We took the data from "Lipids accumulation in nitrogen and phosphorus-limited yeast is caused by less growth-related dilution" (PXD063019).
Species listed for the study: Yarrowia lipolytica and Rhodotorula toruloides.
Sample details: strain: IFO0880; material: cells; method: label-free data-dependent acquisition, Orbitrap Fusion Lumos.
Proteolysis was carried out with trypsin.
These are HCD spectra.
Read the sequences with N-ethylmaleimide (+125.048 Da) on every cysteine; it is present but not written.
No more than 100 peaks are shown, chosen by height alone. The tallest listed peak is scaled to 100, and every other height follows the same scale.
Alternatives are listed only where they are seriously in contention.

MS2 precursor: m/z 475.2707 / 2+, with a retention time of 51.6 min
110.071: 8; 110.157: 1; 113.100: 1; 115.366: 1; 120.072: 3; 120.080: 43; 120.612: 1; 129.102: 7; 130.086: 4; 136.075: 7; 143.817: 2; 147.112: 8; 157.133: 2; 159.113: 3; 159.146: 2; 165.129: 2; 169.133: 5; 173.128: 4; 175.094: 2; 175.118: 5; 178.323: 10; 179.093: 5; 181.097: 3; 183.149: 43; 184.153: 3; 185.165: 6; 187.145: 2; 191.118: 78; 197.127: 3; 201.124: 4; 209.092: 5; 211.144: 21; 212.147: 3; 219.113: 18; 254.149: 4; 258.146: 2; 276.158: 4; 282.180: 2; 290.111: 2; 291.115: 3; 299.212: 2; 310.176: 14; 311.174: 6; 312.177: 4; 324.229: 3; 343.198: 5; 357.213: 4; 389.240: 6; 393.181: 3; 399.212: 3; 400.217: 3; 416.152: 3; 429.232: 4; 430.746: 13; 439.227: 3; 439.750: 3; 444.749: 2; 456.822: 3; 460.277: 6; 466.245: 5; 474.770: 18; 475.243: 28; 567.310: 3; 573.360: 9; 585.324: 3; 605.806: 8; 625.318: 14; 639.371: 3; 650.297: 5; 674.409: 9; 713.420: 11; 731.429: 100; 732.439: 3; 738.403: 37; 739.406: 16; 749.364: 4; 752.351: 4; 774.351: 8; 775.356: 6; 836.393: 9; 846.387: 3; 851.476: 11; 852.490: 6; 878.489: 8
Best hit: AFGTLALEK (prob. 99%)
Modified residues: none; Elemental formula: C44H72N10O13; Theoretical neutral mass: 948.5280 Da; Error: -1.2 ppm; Intensity explained: 45%; Bonds covered: 8 of 8; Neutral mass: 948.527 Da; Order not shown by the fragments: none
Peak annotations:
147.112,y1
276.158,y2
389.240,y3
460.277,y4
573.360,y5
674.409,y6
731.429,y7
878.489,y8
439.750,y8(2+)
219.113,b2
129.102,y1-H2O
130.086,y1-NH3
258.146,y2-H2O
713.420,y7-H2O
357.213,y7-H2O(2+)
430.746,y8-H2O(2+)
191.118,a2
343.198,internal GTLA
120.080,imm. F
732.439,y7+i